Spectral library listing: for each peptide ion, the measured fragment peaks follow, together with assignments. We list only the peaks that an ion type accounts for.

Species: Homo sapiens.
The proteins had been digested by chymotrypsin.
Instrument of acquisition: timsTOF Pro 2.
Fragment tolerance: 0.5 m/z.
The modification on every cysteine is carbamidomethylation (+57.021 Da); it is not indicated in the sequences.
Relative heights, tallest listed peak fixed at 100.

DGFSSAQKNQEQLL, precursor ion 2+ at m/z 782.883
373.27	12	y3
407.18	11	b4
502.26	10	y4
547.24	15	b6-H2O
565.25	17	b6
660.81	100	b12^2
693.30	16	b7
717.35	68	b13^2
872.49	29	y7
1000.54	13	y8
1063.47	9	b10
Confidence in the match: 0.99